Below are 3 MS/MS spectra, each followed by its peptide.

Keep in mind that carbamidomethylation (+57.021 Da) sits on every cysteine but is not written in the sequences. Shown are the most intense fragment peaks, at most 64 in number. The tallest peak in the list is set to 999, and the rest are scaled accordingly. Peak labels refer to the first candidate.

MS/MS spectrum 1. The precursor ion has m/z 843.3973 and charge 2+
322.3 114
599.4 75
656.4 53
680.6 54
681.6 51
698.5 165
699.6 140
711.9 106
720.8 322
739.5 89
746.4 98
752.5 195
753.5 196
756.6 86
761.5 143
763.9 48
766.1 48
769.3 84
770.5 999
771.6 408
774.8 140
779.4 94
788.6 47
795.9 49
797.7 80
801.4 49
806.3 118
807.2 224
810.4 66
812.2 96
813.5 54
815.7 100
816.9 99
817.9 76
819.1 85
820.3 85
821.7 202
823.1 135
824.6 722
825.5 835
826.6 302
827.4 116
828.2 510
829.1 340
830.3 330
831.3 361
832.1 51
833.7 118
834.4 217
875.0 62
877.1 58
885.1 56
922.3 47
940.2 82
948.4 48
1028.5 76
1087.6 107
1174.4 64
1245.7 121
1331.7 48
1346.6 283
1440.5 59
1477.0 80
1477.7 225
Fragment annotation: 322.3 is b3-18, 739.5 is y12^2, 752.5 is y6, 766.1 is y13-18^2, 774.8 is y13^2, 834.4 is precursor-18^2, 1028.5 is y8, 1245.7 is y10, 1346.6 is y11, 1477.7 is y12
Candidate sequences:
#1 HAMTGCYLFSHEVK(+6.02): probable, 85%
#2 something unlisted: unlikely, 15%
Modifications: a heavy SILAC label on K14 | Mass error: +0.2 ppm | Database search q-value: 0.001 | Residues the ladder does not order: G5-C6, Y7-L8, F9-K14

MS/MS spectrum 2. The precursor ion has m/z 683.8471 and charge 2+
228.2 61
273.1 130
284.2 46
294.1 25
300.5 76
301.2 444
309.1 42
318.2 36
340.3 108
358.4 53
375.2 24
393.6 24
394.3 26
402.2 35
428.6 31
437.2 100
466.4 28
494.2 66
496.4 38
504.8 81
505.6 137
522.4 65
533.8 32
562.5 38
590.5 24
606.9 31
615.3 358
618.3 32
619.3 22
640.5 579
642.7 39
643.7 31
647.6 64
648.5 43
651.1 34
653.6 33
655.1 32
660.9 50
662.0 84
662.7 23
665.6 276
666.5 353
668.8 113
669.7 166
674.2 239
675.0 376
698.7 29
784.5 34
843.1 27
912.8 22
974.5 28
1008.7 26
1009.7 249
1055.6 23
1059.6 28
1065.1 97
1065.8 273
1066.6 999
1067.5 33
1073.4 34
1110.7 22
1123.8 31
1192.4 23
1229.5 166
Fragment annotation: 273.1 is a2, 294.1 is y2, 301.2 is b2, 340.3 is b3-18, 358.4 is b3, 375.2 is y3-18, 437.2 is b4-18, 505.6 is y8^2, 522.4 is y4, 533.8 is y9^2, 615.3 is y10^2, 669.7 is y5, 675.0 is precursor-18^2, 784.5 is y6, 974.5 is b8, 1009.7 is y8, 1055.6 is b9-18, 1066.6 is y9, 1067.5 is y9 iso1, 1073.4 is b9, 1229.5 is y10
Candidate sequences:
#1 HYGPQDFEVLR(+6.02): confident, 99%
Modifications: a heavy SILAC label on R11 | Mass error: +1.7 ppm | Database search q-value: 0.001 | Residues the ladder does not order: P4-Q5, L10-R11

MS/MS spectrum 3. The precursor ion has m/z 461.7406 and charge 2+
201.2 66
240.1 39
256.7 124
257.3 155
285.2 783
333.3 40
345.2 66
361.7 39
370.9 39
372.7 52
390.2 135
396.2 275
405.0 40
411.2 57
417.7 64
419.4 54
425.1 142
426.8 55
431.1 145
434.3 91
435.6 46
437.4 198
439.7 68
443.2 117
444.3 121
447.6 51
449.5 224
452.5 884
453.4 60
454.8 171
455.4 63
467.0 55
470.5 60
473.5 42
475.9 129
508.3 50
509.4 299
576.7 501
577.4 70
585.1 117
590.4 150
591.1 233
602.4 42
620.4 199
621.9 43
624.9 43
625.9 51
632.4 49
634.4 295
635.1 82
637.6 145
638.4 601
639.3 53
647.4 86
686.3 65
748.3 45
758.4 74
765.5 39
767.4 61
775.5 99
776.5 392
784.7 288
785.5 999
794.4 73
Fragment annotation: 285.2 is b2, 396.2 is y4, 452.5 is precursor-18^2, 509.4 is y5, 638.4 is y6, 639.3 is y6 iso1, 767.4 is y7-18, 785.5 is y7
Candidate sequences:
#1 HFELGGEK(+6.02): confident, 98%
Modifications: a heavy SILAC label on K8 | Mass error: +1.6 ppm | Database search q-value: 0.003 | Residues the ladder does not order: G5-K8

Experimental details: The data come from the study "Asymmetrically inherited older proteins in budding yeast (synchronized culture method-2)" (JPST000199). Taxonomy: Saccharomyces cerevisiae. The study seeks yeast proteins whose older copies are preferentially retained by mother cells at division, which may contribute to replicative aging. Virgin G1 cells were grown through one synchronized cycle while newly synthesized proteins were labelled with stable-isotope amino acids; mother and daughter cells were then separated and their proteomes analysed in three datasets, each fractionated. The peptides result from digestion with trypsin. The spectra were recorded on LTQ Orbitrap. Fragment masses are of low resolution, good to about 0.5 m/z.